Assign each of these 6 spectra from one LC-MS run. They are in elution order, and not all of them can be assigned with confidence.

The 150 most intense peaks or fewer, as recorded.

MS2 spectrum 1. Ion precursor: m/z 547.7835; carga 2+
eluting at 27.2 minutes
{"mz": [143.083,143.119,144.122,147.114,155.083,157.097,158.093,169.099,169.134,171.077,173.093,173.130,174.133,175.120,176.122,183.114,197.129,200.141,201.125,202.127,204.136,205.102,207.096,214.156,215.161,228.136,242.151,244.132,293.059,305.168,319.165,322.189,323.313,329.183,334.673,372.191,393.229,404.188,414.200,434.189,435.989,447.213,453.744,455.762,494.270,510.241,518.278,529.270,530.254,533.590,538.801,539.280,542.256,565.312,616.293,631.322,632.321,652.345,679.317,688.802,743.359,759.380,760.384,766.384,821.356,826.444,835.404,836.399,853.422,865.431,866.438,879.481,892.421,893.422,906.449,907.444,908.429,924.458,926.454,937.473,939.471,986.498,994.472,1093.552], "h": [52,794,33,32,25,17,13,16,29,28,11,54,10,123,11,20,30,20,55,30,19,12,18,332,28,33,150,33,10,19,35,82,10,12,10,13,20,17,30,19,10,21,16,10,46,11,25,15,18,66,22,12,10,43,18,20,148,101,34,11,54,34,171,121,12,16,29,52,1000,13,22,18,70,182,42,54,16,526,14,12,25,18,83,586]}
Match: (cam)-IASNSATAFR
How sure: 80%
Also possible: something unlisted - 20%
Labelled peaks: 143.119 is a1 | 144.122 is a1 iso1 | 155.083 is internal-AT-18 | 158.093 is y1-17 | 173.093 is internal-AT | 175.120 is y1 | 176.122 is y1 iso1 | 214.156 is a2 | 215.161 is a2 iso1 | 242.151 is b2 | 244.132 is internal-ATA | 322.189 is y2 | 329.183 is b3 | 393.229 is y3 | 494.270 is y4 | 530.254 is b5 | 565.312 is y5 | 652.345 is y6 | 766.384 is y7 | 835.404 is y8-18 | 836.399 is y8-17 | 853.422 is y8 | 906.449 is y9-18 | 924.458 is y9

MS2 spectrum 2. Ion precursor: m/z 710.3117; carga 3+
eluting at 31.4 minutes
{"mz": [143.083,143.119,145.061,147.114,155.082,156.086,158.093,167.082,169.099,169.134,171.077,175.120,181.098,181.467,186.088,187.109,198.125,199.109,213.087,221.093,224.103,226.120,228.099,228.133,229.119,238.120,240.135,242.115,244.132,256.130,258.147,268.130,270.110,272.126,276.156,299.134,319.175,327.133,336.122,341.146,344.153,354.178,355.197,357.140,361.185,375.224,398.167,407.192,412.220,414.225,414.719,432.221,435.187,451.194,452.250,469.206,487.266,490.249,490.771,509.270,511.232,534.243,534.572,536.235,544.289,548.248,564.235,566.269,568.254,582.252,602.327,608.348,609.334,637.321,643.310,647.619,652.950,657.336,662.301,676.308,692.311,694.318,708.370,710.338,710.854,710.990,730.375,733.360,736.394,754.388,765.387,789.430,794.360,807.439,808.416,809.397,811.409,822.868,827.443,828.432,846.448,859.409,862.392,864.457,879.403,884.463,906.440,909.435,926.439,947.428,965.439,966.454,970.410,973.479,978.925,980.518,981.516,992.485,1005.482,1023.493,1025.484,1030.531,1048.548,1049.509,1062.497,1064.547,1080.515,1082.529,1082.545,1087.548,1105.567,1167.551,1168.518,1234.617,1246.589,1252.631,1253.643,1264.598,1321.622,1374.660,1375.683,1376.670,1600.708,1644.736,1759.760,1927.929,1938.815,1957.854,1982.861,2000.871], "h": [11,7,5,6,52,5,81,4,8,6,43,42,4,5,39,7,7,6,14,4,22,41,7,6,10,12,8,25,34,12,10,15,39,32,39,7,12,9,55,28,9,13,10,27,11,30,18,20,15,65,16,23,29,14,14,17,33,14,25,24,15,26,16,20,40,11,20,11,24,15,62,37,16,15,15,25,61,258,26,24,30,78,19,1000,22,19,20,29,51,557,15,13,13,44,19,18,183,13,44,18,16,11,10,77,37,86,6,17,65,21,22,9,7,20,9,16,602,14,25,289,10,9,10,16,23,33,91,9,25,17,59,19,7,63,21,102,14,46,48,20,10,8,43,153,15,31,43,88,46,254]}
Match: unknown

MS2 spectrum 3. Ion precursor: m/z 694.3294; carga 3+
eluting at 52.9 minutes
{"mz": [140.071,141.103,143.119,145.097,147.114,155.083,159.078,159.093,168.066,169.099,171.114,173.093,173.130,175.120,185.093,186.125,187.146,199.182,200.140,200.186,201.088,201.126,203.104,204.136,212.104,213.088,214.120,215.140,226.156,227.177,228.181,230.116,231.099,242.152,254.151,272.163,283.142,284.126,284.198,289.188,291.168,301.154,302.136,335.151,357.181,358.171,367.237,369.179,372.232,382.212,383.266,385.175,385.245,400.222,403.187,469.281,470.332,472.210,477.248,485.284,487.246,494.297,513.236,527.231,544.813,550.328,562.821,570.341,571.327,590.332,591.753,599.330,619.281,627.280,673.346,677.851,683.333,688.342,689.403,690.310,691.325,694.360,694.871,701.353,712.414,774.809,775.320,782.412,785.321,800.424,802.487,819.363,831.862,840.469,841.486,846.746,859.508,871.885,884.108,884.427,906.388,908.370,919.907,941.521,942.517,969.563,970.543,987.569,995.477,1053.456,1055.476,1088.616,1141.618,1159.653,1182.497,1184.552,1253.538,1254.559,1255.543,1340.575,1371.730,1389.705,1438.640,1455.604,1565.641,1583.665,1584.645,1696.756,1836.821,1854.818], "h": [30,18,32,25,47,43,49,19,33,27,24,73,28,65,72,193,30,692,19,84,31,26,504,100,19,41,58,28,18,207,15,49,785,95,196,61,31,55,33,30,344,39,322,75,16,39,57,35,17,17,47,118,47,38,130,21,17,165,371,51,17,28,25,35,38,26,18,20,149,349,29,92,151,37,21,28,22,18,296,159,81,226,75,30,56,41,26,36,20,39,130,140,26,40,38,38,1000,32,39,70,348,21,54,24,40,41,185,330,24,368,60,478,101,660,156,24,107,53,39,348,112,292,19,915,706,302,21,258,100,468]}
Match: IIGTLQN(deam)SAEFSEAFHC(cam)R
How sure: 98%
Also possible: -
Cleavages seen: 16 of 17
Species: Homo sapiens
Residues whose order the peaks leave open: none
Labelled peaks: 175.120 is y1 | 199.182 is a2 | 200.186 is a2 iso1 | 227.177 is b2 | 228.181 is b2 iso1 | 254.151 is internal-IGT-18 | 272.163 is internal-IGT | 284.198 is b3 | 335.151 is y2 | 357.181 is internal-LQN(deam) | 367.237 is b4-18 | 385.245 is b4 | 400.222 is internal-GTLQ | 472.210 is y3 | 527.231 is y8^2+ | 591.753 is y9^2+ | 619.281 is y4 | 627.280 is y10^2+ | 688.342 is parent-18^3+ | 690.310 is y5 | 819.363 is y6 | 906.388 is y7 | 1053.456 is y8 | 1182.497 is y9 | 1253.538 is y10 | 1340.575 is y11 | 1455.604 is y12 | 1565.641 is y13-18 | 1583.665 is y13 | 1696.756 is y14 | 1836.821 is y16-18 | 1854.818 is y16

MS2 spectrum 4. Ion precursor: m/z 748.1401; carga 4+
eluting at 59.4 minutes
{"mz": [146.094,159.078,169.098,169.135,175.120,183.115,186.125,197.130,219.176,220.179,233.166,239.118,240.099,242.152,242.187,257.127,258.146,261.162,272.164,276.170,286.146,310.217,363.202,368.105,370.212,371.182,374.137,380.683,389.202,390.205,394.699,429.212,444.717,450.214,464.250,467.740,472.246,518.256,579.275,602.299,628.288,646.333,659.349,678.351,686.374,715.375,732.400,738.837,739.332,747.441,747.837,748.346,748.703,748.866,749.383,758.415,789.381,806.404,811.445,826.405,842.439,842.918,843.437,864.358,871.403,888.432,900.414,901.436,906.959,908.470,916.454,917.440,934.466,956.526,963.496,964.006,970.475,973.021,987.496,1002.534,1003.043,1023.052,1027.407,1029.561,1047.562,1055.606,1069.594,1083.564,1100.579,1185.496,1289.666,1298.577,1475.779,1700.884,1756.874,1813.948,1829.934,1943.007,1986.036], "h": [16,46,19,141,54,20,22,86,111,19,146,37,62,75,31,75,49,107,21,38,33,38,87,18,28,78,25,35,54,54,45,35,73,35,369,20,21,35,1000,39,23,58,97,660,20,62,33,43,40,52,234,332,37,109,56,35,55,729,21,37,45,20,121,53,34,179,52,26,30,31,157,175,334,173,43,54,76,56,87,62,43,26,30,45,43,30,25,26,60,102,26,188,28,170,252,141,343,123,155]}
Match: FLEQQNQVLQTK(cam)WELLQQVDTSTR
How sure: 65%
Also possible: FLEQQNQVLQTKWE(cam)LLQQVDTSTR - 5%; something unlisted - 30%
The site of the modification is ambiguous.
Labelled peaks, taking the likeliest candidate: 175.120 is y1 | 233.166 is a2 | 242.152 is internal-LQ | 257.127 is internal-QQ | 261.162 is b2 | 276.170 is y2 | 363.202 is y3 | 370.212 is internal-LQQ | 390.205 is b3 | 394.699 is y7-18^2+ | 464.250 is y4 | 467.740 is y8^2+ | 518.256 is b4 | 579.275 is y5 | 602.299 is internal-TK(cam)WE | 646.333 is b5 | 678.351 is y6 | 789.381 is y7-17 | 806.404 is y7 | 842.439 is b13-17^2+ | 871.403 is b7-17 | 888.432 is b7 | 906.959 is b14-17^2+ | 916.454 is y8-18 | 917.440 is y8-17 | 934.466 is y8 | 963.496 is b15-17^2+ | 964.006 is b15-17^2+ iso1 | 970.475 is b8-17 | 987.496 is b8 | 1047.562 is y9 | 1083.564 is b9-17 | 1100.579 is b9 | 1289.666 is y11 | 1475.779 is y12 | 1700.884 is b13 | 1829.934 is b14 | 1943.007 is b15 | 1986.036 is y16-17

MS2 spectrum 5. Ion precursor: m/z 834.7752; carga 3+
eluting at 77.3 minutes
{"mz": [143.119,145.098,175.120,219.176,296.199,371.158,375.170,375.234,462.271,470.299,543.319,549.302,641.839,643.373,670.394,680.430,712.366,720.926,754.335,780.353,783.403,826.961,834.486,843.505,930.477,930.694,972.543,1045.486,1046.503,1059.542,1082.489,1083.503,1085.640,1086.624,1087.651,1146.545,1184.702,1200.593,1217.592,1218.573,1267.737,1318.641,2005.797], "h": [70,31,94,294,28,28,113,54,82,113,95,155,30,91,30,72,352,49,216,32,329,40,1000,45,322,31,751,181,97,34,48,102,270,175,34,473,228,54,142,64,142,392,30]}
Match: VK(me)VEPLYELVTATDFAYSSTVR
How sure: 70%
Also possible: VKVE(me)PLYELVTATDFAYSSTVR - 15%; something unlisted - 15%
The site of the modification is ambiguous.
Species: Homo sapiens
Labelled peaks, taking the likeliest candidate: 175.120 is y1 | 375.234 is y3 | 462.271 is y4 | 470.299 is b4 | 543.319 is b9^2+ | 549.302 is y5 | 643.373 is b11^2+ | 670.394 is b12-17^2+ | 680.430 is b6 | 712.366 is y6 | 783.403 is y7 | 843.505 is b7 | 930.477 is y8 | 972.543 is b8 | 1045.486 is y9 | 1085.640 is b9 | 1146.545 is y10 | 1184.702 is b10 | 1217.592 is y11 | 1267.737 is b11-18 | 1318.641 is y12

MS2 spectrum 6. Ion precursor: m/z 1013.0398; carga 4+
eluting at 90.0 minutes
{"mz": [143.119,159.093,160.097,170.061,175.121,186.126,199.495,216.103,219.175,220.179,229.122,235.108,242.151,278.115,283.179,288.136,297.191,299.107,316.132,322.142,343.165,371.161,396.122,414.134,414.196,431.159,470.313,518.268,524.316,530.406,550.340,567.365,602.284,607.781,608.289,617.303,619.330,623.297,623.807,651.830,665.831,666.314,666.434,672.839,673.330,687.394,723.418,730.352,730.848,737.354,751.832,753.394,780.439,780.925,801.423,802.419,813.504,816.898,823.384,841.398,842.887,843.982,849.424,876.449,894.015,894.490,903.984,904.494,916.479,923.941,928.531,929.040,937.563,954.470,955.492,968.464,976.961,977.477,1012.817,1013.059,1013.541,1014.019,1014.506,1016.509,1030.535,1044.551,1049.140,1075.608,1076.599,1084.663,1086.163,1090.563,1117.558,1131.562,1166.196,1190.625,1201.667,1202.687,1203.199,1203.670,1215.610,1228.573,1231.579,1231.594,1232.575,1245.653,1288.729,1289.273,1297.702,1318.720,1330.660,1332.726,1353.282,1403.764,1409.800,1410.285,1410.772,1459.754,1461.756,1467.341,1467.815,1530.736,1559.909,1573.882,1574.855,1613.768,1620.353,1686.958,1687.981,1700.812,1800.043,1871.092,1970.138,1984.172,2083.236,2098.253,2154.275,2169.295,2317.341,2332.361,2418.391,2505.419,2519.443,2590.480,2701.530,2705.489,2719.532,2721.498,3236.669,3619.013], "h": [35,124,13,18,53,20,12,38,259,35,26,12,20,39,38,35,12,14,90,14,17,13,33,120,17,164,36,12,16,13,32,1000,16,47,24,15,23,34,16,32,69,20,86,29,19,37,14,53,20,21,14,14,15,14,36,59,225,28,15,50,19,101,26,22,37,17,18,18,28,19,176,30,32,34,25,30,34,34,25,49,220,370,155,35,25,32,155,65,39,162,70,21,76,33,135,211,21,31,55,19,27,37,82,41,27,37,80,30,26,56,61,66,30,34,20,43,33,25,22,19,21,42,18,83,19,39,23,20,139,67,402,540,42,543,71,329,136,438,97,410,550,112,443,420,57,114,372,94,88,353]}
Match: WEDPGKQLYNVEATSYALLALLQLK(me)DFDFVPPVVR
How sure: 80%
Also possible: something unlisted - 20%
Labelled peaks: 159.093 is imm. W | 160.097 is imm. W iso1 | 175.121 is y1 | 186.126 is internal-GK | 229.122 is internal-VE | 235.108 is internal-YA | 242.151 is internal-QL | 278.115 is internal-YN | 283.179 is internal-PGK | 288.136 is a2 | 316.132 is b2 | 322.142 is internal-SYA | 343.165 is internal-NVE | 431.159 is b3 | 470.313 is y4 | 550.340 is y5-17 | 567.365 is y5 | 607.781 is b10-17^2+ | 665.831 is b11^2+ | 666.434 is y6 | 723.418 is y12^2+ | 730.352 is b12^2+ | 730.848 is b12^2+ iso1 | 813.504 is y7 | 823.384 is b7-18 | 841.398 is b7 | 843.982 is y14^2+ | 928.531 is y8 | 954.470 is b8 | 976.961 is b17^2+ | 1049.140 is y18^2+ | 1075.608 is y9 | 1084.663 is y19^2+ | 1166.196 is y20^2+ | 1190.625 is y10 | 1231.579 is b10 | 1232.575 is b10 iso1 | 1330.660 is b11 | 1332.726 is y11 | 1409.800 is y25^2+ | 1530.736 is b13 | 1573.882 is y13 | 1613.768 is b14-18 | 1686.958 is y14 | 1700.812 is b15-18 | 1800.043 is y15 | 1871.092 is y16 | 1984.172 is y17 | 2418.391 is y21 | 2519.443 is y22 | 2590.480 is y23 | 2701.530 is y24-18 | 2719.532 is y24 | 3236.669 is b28 | 3619.013 is y32

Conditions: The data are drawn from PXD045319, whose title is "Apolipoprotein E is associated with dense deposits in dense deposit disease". Derived from Homo sapiens. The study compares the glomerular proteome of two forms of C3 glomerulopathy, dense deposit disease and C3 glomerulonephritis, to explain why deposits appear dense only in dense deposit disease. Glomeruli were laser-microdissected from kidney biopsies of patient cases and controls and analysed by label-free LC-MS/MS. The protease used was trypsin.